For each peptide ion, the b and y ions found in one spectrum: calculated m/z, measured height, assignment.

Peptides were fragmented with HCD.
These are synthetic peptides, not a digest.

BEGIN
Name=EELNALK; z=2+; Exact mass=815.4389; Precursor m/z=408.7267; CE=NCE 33
Mass	RA	annotation
147.113	100.0	y1
445.277	28.3	y4
558.361	22.8	y5
259.092	22.3	b2
260.197	21.1	y2
331.234	18.4	y3
687.404	11.5	y6
END

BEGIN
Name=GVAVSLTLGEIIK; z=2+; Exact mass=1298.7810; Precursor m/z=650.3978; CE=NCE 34
Mass	RA	annotation
260.197	100.0	y2
373.281	66.3	y3
147.113	56.0	y1
228.134	17.5	b3
157.097	2.0	b2
327.203	1.0	b4
414.235	0.9	b5
END

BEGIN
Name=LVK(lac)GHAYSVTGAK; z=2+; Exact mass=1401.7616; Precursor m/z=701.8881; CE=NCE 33
Mass	RA	annotation
595.812	100.0	y11^2
990.500	94.9	y10
796.420	60.8	y8
725.383	44.1	y7
1190.616	43.1	y11
645.346	34.3	y12^2
933.479	30.3	y9
147.113	30.1	y1
376.219	29.9	y4
275.171	29.4	y3
467.243	22.8	y9^2
841.457	17.0	b7
678.393	15.2	b6
213.160	14.6	b2
413.276	13.3	b3
562.320	12.6	y6
218.150	12.0	y2
928.489	11.6	b8
607.356	9.9	b5
END

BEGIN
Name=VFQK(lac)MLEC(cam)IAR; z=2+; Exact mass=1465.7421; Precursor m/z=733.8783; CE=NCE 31
Mass	RA	annotation
175.119	100.0	y1
246.156	48.5	y2
375.203	43.8	b3
247.144	41.7	b2
575.319	24.8	b4
546.781	17.7	y8^2
706.359	13.0	b5
948.486	12.7	b7
359.240	12.3	y3
819.443	11.5	b6
1092.554	7.7	y8
410.225	3.5	b6^2
1221.601	2.0	b9
519.271	1.5	y4
684.344	1.5	y10^2
END